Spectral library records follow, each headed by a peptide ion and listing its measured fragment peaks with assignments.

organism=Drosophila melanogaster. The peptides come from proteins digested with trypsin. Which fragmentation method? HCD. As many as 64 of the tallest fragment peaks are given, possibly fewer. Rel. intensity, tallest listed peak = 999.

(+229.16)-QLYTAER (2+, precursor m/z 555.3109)
<pre>
954.541   48
954.496   146
952.532   62
951.487   126
880.453   44
767.368   53
752.398   262 "y6"
751.396   145
735.425   86 "b4"
717.414   61 "b4-18"
639.310   55 "y5"
634.376   102 "b3"
606.381   48 "a3"
515.340   205
497.328   70
487.345   46
471.313   362 "b2"
443.319   44 "a2"
424.217   141
414.291   194
375.199   46 "y3"
360.191   63
358.228   346 "b1"
343.254   159
330.233   148 "a1"
318.145   81
316.197   50
315.259   119
304.161   54 "y2"
292.129   105
287.135   93 "y2-17"
277.154   52 "internal-LY"
269.124   166
249.160   56 "internal-LY-28"
247.108   62
244.093   84
237.123   73
230.176   51
230.170   999 "intact tag"
213.160   45
204.110   61
203.113   65
201.100   44
201.087   64 "internal-AE"
200.103   73
188.160   126
186.153   83
185.165   74
181.097   73
176.160   44
175.119   922 "y1"
173.150   52
173.092   95 "internal-TA"
172.072   43
171.076   74
158.092   332 "y1-17"
145.097   44 "internal-TA-28"
136.076   581 "imm(Y)"
116.071   189
115.087   82
112.087   116 "imm(R-17)"
110.072   54
102.055   80 "imm(E)"
101.072   89 "imm(Q)"
</pre>
Posterior probability: 99%

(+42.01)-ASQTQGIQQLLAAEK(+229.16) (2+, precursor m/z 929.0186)
<pre>
1002.620   56
873.561   78 "y6"
760.476   181 "y5"
647.393   380 "y4"
615.274   146 "b6"
597.263   56 "b6-18"
576.356   367 "y3"
540.241   62 "b5-18"
505.318   258 "y2"
489.360   62
430.194   131 "b4"
429.209   56
412.182   198 "b4-18"
394.172   91
376.275   670 "y1"
370.209   104 "internal-IQQ"
353.182   146
352.198   61
341.146   56
329.146   126 "b3"
325.186   61
323.134   57
317.146   135 "internal-SQT"
311.135   237 "b3-18"
301.207   63
300.119   65
299.172   154 "internal-QGI"
299.135   253 "internal-SQT-18"
287.135   218 "internal-TQG"
282.109   108
264.098   54
257.124   226
254.150   82
248.181   61
242.150   121
240.098   179
239.114   126
230.177   90
230.170   999 "intact tag"
230.113   176
218.114   95
216.098   446
214.155   64
213.750   220
213.087   164
212.103   179
201.087   156 "b2"
200.103   220
198.087   175
195.077   131
188.160   61
186.087   138
183.077   167 "b2-18"
176.160   81
158.093   77
153.066   69
143.118   130
120.733   61
120.730   62
119.082   62
114.055   203 "b1"
106.111   75
105.066   127
101.071   204 "imm(Q)"
</pre>
Posterior probability: 99%

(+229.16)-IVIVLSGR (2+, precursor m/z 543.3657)
<pre>
931.608   564
930.610   336
927.600   560
913.587   57
910.576   58
909.590   30
856.563   170
854.592   37 "b6"
767.561   144 "b5"
743.479   552 "y7"
654.476   572 "b4"
644.410   251 "y6"
626.482   46 "a4"
555.408   735 "b3"
534.362   46 "precursor-18^2"
531.326   159 "y5"
527.413   65 "a3"
514.300   41 "y5-17"
472.363   32
468.356   31
442.324   515 "b2"
432.257   99 "y4"
425.313   47 "internal-VIVL"
415.231   105 "y4-17"
414.329   55 "a2"
401.289   44
397.282   36
373.293   37
369.287   39
343.255   475 "b1"
342.271   40
326.244   76 "internal-IVL"
319.173   94 "y3"
315.260   331 "a1"
312.229   150 "internal-VIV"
302.146   202 "y3-17"
288.204   69
287.207   37
284.197   66
284.136   37
232.141   78 "y2"
230.171   999 "intact tag"
215.114   129 "y2-17"
213.160   308 "internal-VI"
201.123   35 "internal-LS"
198.087   29
189.136   36
188.160   93
188.139   29
186.153   59
185.165   112 "internal-VI-28"
185.129   47
176.160   46
175.119   429 "y1"
173.150   51
173.092   32
172.108   60
158.093   314 "y1-17"
145.061   34 "internal-SG"
120.081   49
116.071   85
115.087   81
112.087   143 "imm(R-17)"
110.071   32
</pre>
Posterior probability: 99%

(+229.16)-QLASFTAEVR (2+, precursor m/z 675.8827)
<pre>
1136.344   109
993.537   118 "y9"
861.470   120
803.449   144
629.383   286 "b4"
618.366   115
589.996   97
567.733   93
542.351   185 "b3"
477.324   120
471.313   292 "b2"
443.319   98 "a2"
401.178   262
384.151   138
376.276   285
373.591   117
358.229   427 "b1"
340.027   99
330.234   140 "a1"
318.145   175
315.154   91
301.973   185
274.187   535 "y2"
241.130   149
235.753   94
230.171   999 "intact tag"
224.508   120
213.821   541
208.173   103
207.882   86
194.024   83
188.649   99
188.160   281
181.654   102
176.160   86
175.553   92
175.119   522 "y1"
173.150   102
173.093   97
160.746   102
160.742   152
158.093   235 "y1-17"
155.082   143
138.599   147
120.731   126
120.081   332 "imm(F)"
115.644   94
112.087   117 "imm(R-17)"
112.018   85
110.072   270
106.119   121
106.117   121
106.114   159
101.710   91
</pre>
Posterior probability: 99%

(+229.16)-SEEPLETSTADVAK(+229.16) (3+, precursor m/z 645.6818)
<pre>
1084.534   21 "b8-18"
997.507   22 "b7-18"
914.467   152 "b6"
890.854   20
886.472   62 "a6"
785.425   245 "b5"
757.432   133 "a5"
732.445   56 "y5"
672.340   213 "b4"
661.408   170 "y4"
575.288   999 "b3"
557.276   45 "b3-18"
547.293   183 "a3"
546.381   126 "y3"
531.366   44
447.313   450 "y2"
446.245   293 "b2"
418.250   51 "a2"
376.275   290 "y1"
365.145   22
340.187   56 "internal-EPL"
339.130   36
317.202   88 "b1"
289.207   23 "a1"
288.119   54 "internal-TAD"
254.113   46
243.134   20 "internal-LE"
242.113   27
231.097   23 "internal-ET"
230.177   38
230.170   351 "intact tag"
224.103   27
213.087   28 "internal-ET-18"
212.143   67
212.137   80
212.129   33
212.116   22
211.144   57 "internal-PL"
203.102   21 "internal-ET-28"
196.108   28
195.077   78
189.087   34 "internal-TS"
188.159   20
187.108   59
185.092   23
183.149   82 "internal-PL-28"
177.102   42
176.160   32
175.119   41
173.150   31
173.092   40 "internal-TA"
171.076   124 "internal-TS-18"
161.092   39 "internal-TS-28"
160.748   23
160.744   25
153.066   26
145.097   66 "internal-TA-28"
143.082   61
138.600   23
125.071   26
120.736   20
116.071   34
106.115   21
102.055   125 "imm(E)"
</pre>
Posterior probability: 99%

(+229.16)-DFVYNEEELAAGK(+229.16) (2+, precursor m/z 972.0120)
<pre>
1618.224   226
1279.749   236
1249.937   216
1232.071   271
1175.580   201
1016.954   225
868.438   237 "b5"
763.457   260
723.864   237
698.466   314
613.439   285
591.335   255 "b3"
585.381   695
572.956   210
563.336   263 "a3"
504.335   286 "y3"
492.266   815 "b2"
472.297   626
464.270   543 "a2"
433.299   256 "y2"
376.276   238 "y1"
359.213   695
345.197   689 "b1"
337.187   197
300.197   233
271.644   246
269.410   200
233.945   200
230.176   226
230.171   999 "intact tag"
223.250   234
216.440   174
214.173   223
205.932   205
202.183   191
188.640   323
188.159   294
185.572   202
180.018   236
175.119   231
160.736   238
149.539   169
147.443   181
138.592   353
124.923   208
124.754   227
121.902   184
120.730   286
120.728   333
120.126   192
115.189   184
110.714   164
106.110   472
104.228   252
</pre>
Posterior probability: 99%